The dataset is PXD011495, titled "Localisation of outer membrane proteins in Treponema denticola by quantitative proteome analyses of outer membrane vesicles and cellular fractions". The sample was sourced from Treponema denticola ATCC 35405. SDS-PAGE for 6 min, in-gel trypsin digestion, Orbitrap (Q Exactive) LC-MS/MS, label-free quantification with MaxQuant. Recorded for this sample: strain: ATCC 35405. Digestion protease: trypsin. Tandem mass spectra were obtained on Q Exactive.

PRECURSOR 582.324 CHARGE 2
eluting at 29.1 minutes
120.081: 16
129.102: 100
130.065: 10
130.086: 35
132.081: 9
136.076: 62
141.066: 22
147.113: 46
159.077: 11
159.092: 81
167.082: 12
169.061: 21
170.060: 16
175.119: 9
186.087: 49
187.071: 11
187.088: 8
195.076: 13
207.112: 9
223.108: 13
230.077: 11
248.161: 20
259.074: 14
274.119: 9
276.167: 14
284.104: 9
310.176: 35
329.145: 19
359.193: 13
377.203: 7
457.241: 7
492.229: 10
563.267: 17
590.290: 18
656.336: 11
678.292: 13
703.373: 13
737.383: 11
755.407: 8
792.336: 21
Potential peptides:
1. GQLKNDVVYK, 99%
Modified residues: none | Chemical formula: C52H86N14O16 | Explained intensity: 49% | Backbone bonds with an ion: 6 of 9 | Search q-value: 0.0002 | From protein: Glucose-6-phosphate isomerase (pgi, Q73K18) | Location: 106-115 | Protein's organism: Treponema denticola | Order taken from the database: G1-Q2, L3-K4, N5-D6
Ion assignments: 129.102: y1-H2O+ | 130.086: y1-NH3+ | 136.076: imm(Y) | 147.113: y1+ | 169.061: b2-NH3+ | 186.087: b2+ | 310.176: y2+ | 329.145: internal NDV | 457.241: internal KNDV | 656.336: b6+ | 737.383: y6+ | 755.407: b7+
Another precursor seems to contribute: ADWNDADETK/2 at m/z 582.74, with 187.071: b2+ | 248.161: y2+ | 377.203: y3+ | 492.229: y4+ | 563.267: y5+ | 678.292: y6+ | 792.336: y7+